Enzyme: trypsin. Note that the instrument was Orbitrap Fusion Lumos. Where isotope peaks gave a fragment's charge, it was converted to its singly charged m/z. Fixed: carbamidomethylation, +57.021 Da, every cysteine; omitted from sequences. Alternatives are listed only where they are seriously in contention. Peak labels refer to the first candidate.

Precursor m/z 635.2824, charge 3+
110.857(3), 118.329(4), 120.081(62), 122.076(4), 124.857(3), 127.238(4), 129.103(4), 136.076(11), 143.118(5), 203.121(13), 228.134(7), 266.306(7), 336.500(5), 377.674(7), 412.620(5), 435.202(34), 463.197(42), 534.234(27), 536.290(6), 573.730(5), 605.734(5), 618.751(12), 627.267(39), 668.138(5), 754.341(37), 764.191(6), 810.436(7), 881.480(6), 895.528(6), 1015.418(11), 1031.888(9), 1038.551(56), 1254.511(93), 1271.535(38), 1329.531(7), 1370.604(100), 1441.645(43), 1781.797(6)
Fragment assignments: 754.341 = y(6) | 377.674 = y(6) 2+ | 1015.418 = y(8) | 1271.535 = y(10) | 1370.604 = y(11) | 1441.645 = y(12) | 463.197 = b(4) | 534.234 = b(5) | 1254.511 = y(10)-NH3 | 627.267 = y(10)-H2O 2+ | 435.202 = a(4) | 228.134 = internal-VQ | 120.081 = imm. F
Peptide candidates:
1. (-17.03)-QGFFAVQQTCPHCQGR [0.90]
Molecular formula: C81H118N26O24S2
Error: -0.0 ppm
Matched intensity: 73%
Measured neutral mass: 1902.825 Da
Residues whose order the peaks leave open: Q1-F4, T9-C10, P11-R16